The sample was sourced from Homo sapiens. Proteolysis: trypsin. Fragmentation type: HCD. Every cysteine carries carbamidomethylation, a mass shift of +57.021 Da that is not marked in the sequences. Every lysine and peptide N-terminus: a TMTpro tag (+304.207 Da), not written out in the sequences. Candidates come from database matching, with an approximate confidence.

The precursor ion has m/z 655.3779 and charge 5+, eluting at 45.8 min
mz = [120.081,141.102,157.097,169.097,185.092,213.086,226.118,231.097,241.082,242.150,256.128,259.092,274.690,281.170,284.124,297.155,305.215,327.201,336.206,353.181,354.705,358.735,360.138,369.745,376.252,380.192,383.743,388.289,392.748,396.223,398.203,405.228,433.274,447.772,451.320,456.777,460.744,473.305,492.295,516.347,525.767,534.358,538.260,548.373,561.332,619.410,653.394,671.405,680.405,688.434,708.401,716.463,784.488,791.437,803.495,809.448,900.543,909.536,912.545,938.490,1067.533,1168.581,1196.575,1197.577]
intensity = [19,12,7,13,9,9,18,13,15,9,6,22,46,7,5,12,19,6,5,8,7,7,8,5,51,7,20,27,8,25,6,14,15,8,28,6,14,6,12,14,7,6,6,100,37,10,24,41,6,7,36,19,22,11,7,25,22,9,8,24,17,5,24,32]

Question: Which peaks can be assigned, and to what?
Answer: y1 451.32, y2 548.37, y2(2+) 274.69, y3 619.41, y4 716.46, y4(2+) 358.74, y5 803.50, y6 900.54, b1 376.25, b2 473.31, b4 671.41, b5 784.49, b6 912.55, b12(2+) 909.54, b4-H2O 653.39, int(SAP) 256.13, int(PQA) 297.16, int(APSP) 353.18, int(PQAT) 398.20, cleaved tag 305.22

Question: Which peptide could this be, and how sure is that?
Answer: APPTLQAETATKPQATSAPSPAPK (99%)